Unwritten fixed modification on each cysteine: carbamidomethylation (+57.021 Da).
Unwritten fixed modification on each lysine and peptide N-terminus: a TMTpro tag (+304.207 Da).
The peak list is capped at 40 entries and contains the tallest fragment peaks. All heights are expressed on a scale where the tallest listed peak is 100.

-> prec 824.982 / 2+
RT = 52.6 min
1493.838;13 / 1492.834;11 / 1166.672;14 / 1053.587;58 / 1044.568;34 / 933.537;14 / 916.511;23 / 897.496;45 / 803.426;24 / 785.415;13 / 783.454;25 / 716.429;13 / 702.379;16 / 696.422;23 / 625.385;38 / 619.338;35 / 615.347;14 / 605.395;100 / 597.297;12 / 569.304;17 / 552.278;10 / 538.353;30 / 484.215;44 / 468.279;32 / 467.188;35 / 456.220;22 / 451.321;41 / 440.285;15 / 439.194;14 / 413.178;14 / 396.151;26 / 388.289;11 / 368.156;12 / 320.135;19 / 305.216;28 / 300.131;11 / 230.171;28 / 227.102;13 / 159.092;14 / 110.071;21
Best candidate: YFSTLQPGK, probability 99%
Formula: C65[13C]14H123N13[15N]4O20; Monoisotopic mass: 1647.9481 Da; Bond coverage: 7 of 8; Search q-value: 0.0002; Source protein: Thioredoxin domain-containing protein 16 (TXNDC16, Q9P2K2); Residues: 36-44; Organism: Homo sapiens; Order not fixed by the main ion series: P7-G8
Labelled peaks: 305.216: whole tag | 440.285: a1 | 451.321: y1 | 468.279: b1 | 605.395: y3 | 615.347: b2 | 702.379: b3 | 716.429: y4-NH3 | 785.415: b4-H2O | 803.426: b4 | 916.511: b5 | 1044.568: b6

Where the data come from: Sample source (organism): Homo sapiens. Sample details: material: cells. Cleavage enzyme: trypsin. Precursors were fragmented using HCD.